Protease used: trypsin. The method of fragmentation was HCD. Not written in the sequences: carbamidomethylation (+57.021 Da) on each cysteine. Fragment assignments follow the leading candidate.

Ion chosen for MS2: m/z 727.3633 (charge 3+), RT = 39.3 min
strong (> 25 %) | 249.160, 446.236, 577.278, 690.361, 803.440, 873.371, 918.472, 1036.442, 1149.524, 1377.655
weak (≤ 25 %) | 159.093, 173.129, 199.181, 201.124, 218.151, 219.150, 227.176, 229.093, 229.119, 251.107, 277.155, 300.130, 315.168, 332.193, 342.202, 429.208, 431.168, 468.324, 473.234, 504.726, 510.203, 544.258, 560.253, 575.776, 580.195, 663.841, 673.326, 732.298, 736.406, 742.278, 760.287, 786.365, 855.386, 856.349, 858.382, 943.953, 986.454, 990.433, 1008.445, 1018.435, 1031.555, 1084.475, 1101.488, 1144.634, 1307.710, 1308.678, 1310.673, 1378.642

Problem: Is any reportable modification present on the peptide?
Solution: No modifications to list.

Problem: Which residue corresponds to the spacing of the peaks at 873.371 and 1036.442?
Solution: Measured gap 163.071 versus residue mass 163.063: a match to tyrosine (Y).

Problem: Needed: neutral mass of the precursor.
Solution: The expression (m/z − 1.00728) × 3 evaluates to 2179.068 Da.

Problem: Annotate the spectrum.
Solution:
218.151,y2 +AK
332.193,y3 +N
446.236,y4 +N
577.278,y5 +M
690.361,y6 +L
803.440,y7 +I
918.472,y8 +D
1031.555,y9 +I
1144.634,y10 +I
1307.710,y11 +Y
277.155,b2 +YI
873.371,b7
1036.442,b8 +Y
1149.524,b9 +I
201.124,y2-NH3
315.168,y3-NH3
429.208,y4-NH3
560.253,y5-NH3
943.953,y16-NH3++
856.349,b7-NH3
1018.435,b8-H2O
510.203,b8-NH3++
249.160,a2
1008.445,a8
199.181,int. II-CO
227.176,int. II
229.093,int. NN
229.119,int. ID
300.130,int. NNA
342.202,int. IID
431.168,int. MNNA

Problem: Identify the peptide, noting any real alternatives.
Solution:
* YIQDEHSYIIDILMNNAK (confidence 0.99)

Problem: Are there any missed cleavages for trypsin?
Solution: No missed cleavages.

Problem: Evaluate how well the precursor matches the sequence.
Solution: Error +2.8 ppm vs. calculated m/z 727.3613.

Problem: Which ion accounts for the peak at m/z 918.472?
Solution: The ion at m/z 918.472 is y8, corresponding to the last 8 residues (DILMNNAK), charge 1+.